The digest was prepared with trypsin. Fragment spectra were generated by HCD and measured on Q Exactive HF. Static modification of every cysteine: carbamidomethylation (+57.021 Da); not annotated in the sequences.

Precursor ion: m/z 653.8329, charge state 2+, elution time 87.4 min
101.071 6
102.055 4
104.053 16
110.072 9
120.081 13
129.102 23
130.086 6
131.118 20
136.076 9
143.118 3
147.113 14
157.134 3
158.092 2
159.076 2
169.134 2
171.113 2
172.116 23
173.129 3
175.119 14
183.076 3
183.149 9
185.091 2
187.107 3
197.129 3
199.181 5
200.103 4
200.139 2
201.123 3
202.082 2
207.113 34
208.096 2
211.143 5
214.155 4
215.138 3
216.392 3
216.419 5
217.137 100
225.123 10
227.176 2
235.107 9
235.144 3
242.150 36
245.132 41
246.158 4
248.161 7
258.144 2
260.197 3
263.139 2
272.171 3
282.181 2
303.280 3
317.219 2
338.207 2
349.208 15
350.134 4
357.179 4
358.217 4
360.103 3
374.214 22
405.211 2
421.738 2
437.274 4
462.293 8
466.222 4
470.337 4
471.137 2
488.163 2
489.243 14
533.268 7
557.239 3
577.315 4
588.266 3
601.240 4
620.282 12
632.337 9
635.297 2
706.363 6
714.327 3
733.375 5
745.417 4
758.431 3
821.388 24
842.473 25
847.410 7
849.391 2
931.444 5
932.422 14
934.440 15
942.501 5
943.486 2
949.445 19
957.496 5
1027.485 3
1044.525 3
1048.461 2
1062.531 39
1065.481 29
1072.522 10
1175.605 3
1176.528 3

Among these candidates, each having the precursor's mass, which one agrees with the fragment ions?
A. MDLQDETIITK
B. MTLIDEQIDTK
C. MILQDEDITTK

C
Matching b and y ions: 3 for A, 4 for B and 12 for C.

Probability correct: 0.99
Peaks accounted for: 101.071 [Imm-Q] | 102.055 [Imm-E] | 104.053 [Imm-M] | 129.102 [y1-H2O] | 130.086 [y1-NH3] | 147.113 [y1] | 217.137 [a2] | 245.132 [b2] | 248.161 [y2] | 349.208 [y3] | 357.179 [LQD internal] | 358.217 [b3] | 360.103 [DED internal] | 462.293 [y4] | 466.222 [y8-H2O^2] | 488.163 [QDED internal] | 577.315 [y5] | 706.363 [y6] | 821.388 [y7] | 931.444 [y8-H2O] | 932.422 [y8-NH3] | 949.445 [y8] | 1044.525 [y9-H2O] | 1062.531 [y9] | 1175.605 [y10]
Looks chimeric with: SFDDPIVQTER, charge 2, m/z 653.82; its peaks: 175.119 [y1] | 235.107 [b2] | 350.134 [b3] | 405.211 [y3] | 533.268 [y4] | 632.337 [y5] | 745.417 [y6] | 842.473 [y7] | 957.496 [y8] | 1072.522 [y9]